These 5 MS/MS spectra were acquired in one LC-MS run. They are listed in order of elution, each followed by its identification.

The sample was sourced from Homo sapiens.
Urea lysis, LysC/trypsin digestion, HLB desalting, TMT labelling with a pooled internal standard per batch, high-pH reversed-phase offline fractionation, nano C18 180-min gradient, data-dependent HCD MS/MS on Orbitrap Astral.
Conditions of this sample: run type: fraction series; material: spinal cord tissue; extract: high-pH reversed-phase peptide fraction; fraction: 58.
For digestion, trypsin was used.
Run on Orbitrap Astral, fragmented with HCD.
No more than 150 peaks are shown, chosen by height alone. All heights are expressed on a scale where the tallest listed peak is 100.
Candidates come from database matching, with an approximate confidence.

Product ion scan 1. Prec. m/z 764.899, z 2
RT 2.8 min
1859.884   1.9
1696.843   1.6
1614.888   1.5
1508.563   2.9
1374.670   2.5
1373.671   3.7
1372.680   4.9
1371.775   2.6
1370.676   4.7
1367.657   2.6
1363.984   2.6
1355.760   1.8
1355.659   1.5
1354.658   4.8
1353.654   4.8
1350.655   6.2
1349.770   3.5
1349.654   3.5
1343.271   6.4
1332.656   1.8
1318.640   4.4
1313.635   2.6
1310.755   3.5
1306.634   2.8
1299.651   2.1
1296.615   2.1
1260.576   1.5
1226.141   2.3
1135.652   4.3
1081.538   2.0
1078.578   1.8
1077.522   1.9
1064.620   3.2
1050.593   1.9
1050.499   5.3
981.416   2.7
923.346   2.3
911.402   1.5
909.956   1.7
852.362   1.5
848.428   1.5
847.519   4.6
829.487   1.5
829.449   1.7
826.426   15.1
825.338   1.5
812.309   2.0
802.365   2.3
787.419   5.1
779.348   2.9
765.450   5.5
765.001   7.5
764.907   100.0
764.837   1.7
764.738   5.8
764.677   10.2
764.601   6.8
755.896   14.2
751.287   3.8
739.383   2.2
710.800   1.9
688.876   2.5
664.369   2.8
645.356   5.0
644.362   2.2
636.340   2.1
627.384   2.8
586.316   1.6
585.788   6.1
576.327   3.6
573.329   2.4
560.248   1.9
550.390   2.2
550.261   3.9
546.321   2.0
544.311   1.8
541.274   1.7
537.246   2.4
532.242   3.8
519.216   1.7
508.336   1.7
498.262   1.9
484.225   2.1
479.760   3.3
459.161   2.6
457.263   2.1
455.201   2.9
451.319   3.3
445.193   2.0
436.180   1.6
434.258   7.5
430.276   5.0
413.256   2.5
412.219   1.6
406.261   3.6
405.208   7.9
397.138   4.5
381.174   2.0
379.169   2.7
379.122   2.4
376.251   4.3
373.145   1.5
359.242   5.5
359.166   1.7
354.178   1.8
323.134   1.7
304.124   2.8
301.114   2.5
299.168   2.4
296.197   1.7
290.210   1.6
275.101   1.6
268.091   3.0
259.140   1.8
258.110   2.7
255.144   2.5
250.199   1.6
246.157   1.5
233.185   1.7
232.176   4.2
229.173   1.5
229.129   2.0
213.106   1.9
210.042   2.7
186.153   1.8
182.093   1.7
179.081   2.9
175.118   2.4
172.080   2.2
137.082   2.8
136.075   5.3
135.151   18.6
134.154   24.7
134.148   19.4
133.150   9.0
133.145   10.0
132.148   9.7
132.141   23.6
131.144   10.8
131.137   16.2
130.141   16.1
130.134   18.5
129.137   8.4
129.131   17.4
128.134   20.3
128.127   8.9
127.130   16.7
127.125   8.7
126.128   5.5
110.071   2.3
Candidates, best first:
1. [TMTpro]-FDSWAGMALAR - 90%
Calculated monoisotopic mass: 1527.7829 Da
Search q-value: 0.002
Observed mass: 1527.783 Da
Marked peaks: 126.128 (reporter), 127.125 (reporter), 127.130 (reporter), 128.127 (reporter), 128.134 (reporter), 129.131 (reporter), 129.137 (reporter), 130.134 (reporter), 130.141 (reporter), 131.137 (reporter), 131.144 (reporter), 132.141 (reporter), 132.148 (reporter), 133.145 (reporter), 133.150 (reporter), 134.148 (reporter), 134.154 (reporter), 135.151 (reporter), 175.118 (y1+), 229.129 (y2-NH3+), 246.157 (y2+), 359.242 (y3+), 413.256 (y4-NH3+), 430.276 (y4+), 636.340 (b3-H2O+), 755.896 (p-H2O++), 1077.522 (y10+), 1354.658 (b10+), 1355.659 (b10+ isotope)

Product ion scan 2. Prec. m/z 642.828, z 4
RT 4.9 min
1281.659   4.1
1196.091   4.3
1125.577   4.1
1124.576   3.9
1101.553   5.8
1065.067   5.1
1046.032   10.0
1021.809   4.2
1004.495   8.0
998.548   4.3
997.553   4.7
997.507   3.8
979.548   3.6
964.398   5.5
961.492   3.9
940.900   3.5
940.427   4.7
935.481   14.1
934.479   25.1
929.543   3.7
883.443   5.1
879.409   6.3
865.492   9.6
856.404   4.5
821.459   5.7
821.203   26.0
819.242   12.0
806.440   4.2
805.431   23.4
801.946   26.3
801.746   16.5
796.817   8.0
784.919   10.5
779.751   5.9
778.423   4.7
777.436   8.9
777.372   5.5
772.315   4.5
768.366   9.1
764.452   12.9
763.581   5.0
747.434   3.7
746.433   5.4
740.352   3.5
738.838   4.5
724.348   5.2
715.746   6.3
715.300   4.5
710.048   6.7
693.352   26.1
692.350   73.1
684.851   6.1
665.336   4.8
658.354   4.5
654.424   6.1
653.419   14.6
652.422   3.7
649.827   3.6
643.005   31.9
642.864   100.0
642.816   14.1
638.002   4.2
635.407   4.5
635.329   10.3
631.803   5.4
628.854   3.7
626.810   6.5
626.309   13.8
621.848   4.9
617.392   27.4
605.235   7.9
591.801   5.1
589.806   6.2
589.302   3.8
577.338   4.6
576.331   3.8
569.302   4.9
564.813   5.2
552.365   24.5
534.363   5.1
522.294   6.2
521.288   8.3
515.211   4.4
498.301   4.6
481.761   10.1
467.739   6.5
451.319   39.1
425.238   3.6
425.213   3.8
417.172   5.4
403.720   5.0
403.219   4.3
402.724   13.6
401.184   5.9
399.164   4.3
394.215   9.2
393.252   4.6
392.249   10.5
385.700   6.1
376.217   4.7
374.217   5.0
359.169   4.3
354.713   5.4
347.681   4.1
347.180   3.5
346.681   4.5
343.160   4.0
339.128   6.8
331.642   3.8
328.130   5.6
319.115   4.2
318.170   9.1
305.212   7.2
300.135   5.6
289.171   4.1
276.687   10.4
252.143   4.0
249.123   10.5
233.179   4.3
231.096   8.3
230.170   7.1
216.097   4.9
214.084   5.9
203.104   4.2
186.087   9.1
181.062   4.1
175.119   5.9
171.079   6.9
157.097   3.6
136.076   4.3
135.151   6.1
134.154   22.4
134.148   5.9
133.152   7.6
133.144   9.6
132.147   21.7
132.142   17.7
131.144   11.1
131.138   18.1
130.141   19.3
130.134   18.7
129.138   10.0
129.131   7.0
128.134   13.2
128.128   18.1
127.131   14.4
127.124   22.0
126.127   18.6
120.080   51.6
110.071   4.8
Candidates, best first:
1. [TMTpro]-SENGLEFTSSGSANTETTK[TMTpro] - 99%
Calculated monoisotopic mass: 2567.2848 Da
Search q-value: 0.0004
Observed mass: 2567.283 Da
Marked peaks: 120.080 (F immonium), 126.127 (reporter), 127.124 (reporter), 127.131 (reporter), 128.128 (reporter), 128.134 (reporter), 129.131 (reporter), 129.138 (reporter), 130.134 (reporter), 130.141 (reporter), 131.138 (reporter), 131.144 (reporter), 132.142 (reporter), 132.147 (reporter), 133.144 (reporter), 133.152 (reporter), 134.148 (reporter), 134.154 (reporter), 135.151 (reporter), 216.097 (int GSA), 276.687 (y2++), 305.212 (tag ion), 392.249 (b1+), 393.252 (b1+ isotope), 451.319 (y1+), 521.288 (b2+), 534.363 (y2-H2O+), 552.365 (y2+), 569.302 (y8-H2O++), 635.329 (b3+), 635.407 (y3-H2O+), 653.419 (y3+), 654.424 (y3+ isotope), 684.851 (y11-H2O++), 692.350 (b4+), 693.352 (b4+ isotope), 764.452 (y4-H2O+), 777.436 (a5+), 805.431 (b5+), 806.440 (b5+ isotope), 865.492 (y5-H2O+), 934.479 (b6+), 935.481 (b6+ isotope), 979.548 (y6-H2O+), 997.553 (y6+), 998.548 (y6+ isotope), 1281.659 (y10-H2O+)

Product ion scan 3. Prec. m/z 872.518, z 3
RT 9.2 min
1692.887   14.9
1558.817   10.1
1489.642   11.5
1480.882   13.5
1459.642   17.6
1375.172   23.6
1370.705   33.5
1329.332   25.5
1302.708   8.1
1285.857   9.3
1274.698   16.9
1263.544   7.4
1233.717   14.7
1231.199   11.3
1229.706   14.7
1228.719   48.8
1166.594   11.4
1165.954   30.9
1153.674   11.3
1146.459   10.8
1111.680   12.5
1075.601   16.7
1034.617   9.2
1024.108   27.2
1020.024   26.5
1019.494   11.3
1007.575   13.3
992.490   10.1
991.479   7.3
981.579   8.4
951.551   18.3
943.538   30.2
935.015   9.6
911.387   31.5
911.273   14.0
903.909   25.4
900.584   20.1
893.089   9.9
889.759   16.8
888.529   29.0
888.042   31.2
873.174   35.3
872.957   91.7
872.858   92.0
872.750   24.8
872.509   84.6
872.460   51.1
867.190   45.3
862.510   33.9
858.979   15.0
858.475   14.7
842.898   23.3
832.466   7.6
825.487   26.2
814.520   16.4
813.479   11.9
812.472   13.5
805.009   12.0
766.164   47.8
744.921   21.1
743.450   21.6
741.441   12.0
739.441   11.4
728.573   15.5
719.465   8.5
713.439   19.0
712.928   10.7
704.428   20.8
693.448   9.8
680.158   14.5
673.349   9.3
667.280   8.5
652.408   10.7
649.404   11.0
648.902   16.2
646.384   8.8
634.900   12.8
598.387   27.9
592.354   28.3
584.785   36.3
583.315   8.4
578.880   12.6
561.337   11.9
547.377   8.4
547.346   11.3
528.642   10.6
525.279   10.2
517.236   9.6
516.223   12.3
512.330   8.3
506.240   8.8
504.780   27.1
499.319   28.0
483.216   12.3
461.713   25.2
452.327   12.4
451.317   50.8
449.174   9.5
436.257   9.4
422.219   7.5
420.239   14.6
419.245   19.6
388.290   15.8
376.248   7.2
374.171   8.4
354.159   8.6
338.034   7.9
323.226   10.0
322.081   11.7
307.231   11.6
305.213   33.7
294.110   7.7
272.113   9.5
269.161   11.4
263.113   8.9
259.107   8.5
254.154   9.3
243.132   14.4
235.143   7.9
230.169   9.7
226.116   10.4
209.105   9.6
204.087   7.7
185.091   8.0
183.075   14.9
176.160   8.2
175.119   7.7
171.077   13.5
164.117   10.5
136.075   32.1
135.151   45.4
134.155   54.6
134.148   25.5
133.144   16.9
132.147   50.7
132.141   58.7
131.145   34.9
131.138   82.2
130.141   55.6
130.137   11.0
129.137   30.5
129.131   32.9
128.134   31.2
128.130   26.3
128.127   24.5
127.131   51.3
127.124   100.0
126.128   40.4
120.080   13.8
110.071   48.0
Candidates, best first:
1. [TMTpro]-K[TMTpro]YPWIQLAGHAGSFK[TMTpro] - 90%
Calculated monoisotopic mass: 2614.5205 Da
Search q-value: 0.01
Observed mass: 2614.532 Da
Marked peaks: 110.071 (H immonium), 120.080 (F immonium), 126.128 (reporter), 127.124 (reporter), 127.131 (reporter), 128.127 (reporter), 128.130 (reporter), 128.134 (reporter), 129.131 (reporter), 129.137 (reporter), 130.137 (reporter), 130.141 (reporter), 131.138 (reporter), 131.145 (reporter), 132.141 (reporter), 132.147 (reporter), 133.144 (reporter), 134.148 (reporter), 134.155 (reporter), 135.151 (reporter), 136.075 (Y immonium), 305.213 (tag ion), 451.317 (y1+), 499.319 (b3++), 592.354 (b4++), 598.387 (y2+), 648.902 (b5++), 649.404 (b5++ isotope), 704.428 (b6-NH3++), 712.928 (b6++), 858.475 (y13++), 858.979 (y13++ isotope), 872.509 (p+++), 900.584 (b2+), 1007.575 (y7+), 1302.708 (y10-NH3+)

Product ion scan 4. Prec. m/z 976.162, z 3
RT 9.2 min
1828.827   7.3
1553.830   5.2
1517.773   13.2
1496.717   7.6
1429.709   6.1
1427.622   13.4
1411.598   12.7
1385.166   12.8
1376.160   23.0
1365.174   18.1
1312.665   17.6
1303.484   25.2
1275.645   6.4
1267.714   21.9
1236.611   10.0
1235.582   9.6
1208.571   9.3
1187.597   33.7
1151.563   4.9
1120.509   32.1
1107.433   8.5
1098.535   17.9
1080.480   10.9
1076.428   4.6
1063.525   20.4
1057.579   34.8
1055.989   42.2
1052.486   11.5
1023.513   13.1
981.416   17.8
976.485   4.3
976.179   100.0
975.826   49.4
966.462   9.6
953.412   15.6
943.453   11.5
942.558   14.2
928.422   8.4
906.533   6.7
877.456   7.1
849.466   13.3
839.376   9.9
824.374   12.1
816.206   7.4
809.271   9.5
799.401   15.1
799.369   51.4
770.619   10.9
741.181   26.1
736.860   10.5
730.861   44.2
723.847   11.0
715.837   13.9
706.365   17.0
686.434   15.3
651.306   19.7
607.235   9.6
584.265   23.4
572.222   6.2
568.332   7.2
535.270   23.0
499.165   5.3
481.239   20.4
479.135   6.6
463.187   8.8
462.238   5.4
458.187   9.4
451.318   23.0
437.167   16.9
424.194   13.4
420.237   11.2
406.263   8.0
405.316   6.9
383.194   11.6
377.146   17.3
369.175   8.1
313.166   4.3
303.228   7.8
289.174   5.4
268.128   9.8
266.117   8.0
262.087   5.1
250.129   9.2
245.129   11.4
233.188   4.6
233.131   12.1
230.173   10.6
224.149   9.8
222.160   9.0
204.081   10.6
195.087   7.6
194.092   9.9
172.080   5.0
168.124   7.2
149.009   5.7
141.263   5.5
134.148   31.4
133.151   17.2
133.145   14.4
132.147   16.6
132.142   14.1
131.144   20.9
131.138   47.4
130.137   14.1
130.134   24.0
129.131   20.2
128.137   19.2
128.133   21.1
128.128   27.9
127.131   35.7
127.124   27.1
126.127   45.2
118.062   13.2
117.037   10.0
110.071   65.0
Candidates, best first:
1. [TMTpro]-DDGMEEVVGHTQGPLDGSLYAK[TMTpro] - 90%
Calculated monoisotopic mass: 2925.4675 Da
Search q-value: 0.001
Observed mass: 2925.464 Da
Marked peaks: 110.071 (H immonium), 126.127 (reporter), 127.124 (reporter), 127.131 (reporter), 128.128 (reporter), 128.133 (reporter), 128.137 (reporter), 129.131 (reporter), 130.134 (reporter), 130.137 (reporter), 131.138 (reporter), 131.144 (reporter), 132.142 (reporter), 132.147 (reporter), 133.145 (reporter), 133.151 (reporter), 134.148 (reporter), 383.194 (int GPLD), 420.237 (b1+), 424.194 (int GHTQ), 451.318 (y1+), 535.270 (b2+), 942.558 (y6+), 953.412 (a6+), 981.416 (b6+), 1052.486 (a7+), 1055.989 (b18-H2O++), 1057.579 (y7+), 1080.480 (b7+), 1187.597 (y20-H2O++), 1267.714 (y9+), 1553.830 (y12+)

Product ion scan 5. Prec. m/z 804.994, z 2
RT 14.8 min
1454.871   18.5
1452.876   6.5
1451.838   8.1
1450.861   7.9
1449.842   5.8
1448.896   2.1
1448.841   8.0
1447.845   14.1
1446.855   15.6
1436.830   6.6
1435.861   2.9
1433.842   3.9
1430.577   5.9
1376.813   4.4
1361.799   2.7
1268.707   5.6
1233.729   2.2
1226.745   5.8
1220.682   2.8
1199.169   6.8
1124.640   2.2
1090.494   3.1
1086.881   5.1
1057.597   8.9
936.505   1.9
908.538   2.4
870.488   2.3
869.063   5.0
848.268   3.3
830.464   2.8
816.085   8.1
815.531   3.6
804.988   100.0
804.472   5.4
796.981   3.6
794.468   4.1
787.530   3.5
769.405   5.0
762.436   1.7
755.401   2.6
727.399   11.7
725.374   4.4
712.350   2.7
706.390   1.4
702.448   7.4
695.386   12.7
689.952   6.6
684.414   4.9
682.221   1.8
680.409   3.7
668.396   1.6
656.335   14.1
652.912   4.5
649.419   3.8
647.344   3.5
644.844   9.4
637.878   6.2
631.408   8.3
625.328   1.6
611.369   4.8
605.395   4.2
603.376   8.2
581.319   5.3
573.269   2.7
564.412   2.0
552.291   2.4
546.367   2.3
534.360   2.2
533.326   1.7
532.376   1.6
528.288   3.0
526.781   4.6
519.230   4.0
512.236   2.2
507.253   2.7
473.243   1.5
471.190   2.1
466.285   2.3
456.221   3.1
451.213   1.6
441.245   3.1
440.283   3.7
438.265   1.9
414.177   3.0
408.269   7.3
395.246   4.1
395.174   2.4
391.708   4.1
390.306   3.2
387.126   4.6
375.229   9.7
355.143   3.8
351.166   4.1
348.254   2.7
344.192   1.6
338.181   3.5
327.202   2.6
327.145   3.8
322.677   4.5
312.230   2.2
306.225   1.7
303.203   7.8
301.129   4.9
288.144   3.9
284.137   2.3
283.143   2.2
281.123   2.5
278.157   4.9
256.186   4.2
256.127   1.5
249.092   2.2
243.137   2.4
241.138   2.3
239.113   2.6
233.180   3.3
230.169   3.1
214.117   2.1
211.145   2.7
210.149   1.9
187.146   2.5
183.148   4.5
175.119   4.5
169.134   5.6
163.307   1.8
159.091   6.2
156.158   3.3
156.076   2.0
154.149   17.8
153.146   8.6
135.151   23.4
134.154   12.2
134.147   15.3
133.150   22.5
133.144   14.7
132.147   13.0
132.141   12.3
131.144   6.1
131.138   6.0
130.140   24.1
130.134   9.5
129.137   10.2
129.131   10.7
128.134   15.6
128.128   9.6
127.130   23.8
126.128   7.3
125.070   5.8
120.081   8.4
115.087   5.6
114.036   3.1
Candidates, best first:
1. [TMTpro]-ALNVLVPIFYR - 90%
Calculated monoisotopic mass: 1607.9724 Da
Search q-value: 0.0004
Observed mass: 1607.973 Da
Marked peaks: 120.081 (F immonium), 126.128 (reporter), 127.130 (reporter), 128.128 (reporter), 128.134 (reporter), 129.131 (reporter), 129.137 (reporter), 130.134 (reporter), 130.140 (reporter), 131.138 (reporter), 131.144 (reporter), 132.141 (reporter), 132.147 (reporter), 133.144 (reporter), 133.150 (reporter), 134.147 (reporter), 134.154 (reporter), 135.151 (reporter), 175.119 (y1+), 338.181 (y2+), 348.254 (a1+), 603.376 (b3+), 695.386 (y5+), 702.448 (b4+), 787.530 (a5+), 804.988 (p++), 815.531 (b5+), 1233.729 (y10+)